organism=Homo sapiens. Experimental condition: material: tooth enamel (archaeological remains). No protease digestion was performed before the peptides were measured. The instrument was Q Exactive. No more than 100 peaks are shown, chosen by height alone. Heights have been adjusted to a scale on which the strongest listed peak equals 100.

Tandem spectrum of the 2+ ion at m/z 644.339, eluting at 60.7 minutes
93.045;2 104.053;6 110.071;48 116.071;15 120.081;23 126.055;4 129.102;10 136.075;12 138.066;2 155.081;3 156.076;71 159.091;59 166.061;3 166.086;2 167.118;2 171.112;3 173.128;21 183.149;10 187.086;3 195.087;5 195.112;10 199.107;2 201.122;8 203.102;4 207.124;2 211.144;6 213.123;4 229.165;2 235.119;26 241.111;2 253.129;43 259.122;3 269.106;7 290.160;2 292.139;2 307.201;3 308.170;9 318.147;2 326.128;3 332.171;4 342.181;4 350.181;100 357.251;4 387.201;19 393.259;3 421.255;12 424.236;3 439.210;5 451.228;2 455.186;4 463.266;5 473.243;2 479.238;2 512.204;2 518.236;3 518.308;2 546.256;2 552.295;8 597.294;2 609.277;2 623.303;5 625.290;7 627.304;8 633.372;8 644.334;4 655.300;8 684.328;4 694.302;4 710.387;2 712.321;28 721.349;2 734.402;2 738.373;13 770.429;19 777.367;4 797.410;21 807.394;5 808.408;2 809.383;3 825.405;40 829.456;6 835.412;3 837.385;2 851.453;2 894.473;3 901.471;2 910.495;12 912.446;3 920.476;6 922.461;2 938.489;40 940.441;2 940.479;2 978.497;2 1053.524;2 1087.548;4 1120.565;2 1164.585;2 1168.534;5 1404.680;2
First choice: SLWMHGLLPPH
Reliability: 0.99
Modifications: none; Theoretical neutral mass: 1286.6594 Da; Intensity explained: 76%; Backbone bonds with an ion: 9 of 10; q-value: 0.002; From protein: Ameloblastin (AMBN, Q9NP70); Location: 73-83; Species: Homo sapiens
What each peak is: 156.076 -> y1; 253.129 -> y2; 350.181 -> y3; 463.266 -> y4; 633.372 -> y6; 770.429 -> y7; 901.471 -> y8; 1087.548 -> y9; 201.122 -> b2; 387.201 -> b3; 518.236 -> b4; 655.300 -> b5; 712.321 -> b6; 825.405 -> b7; 938.489 -> b8; 138.066 -> y1-H2O; 235.119 -> y2-H2O; 332.171 -> y3-H2O; 807.394 -> b7-H2O; 920.476 -> b8-H2O; 173.128 -> a2; 627.304 -> a5; 684.328 -> a6; 797.410 -> a7; 910.495 -> a8; 644.334 -> prec 2+; 167.118 -> int. PP-CO; 171.112 -> int. GL; 183.149 -> int. LP-CO; 195.087 -> int. HG; 195.112 -> int. PP; 211.144 -> int. LP; 241.111 -> int. MH-CO; 269.106 -> int. MH; 308.170 -> int. HGL; 326.128 -> int. MHG; 421.255 -> int. HGLL; 439.210 -> int. MHGL; 455.186 -> int. WMH; 512.204 -> int. WMHG; 104.053 -> imm(M); 110.071 -> imm(H); 159.091 -> imm(W)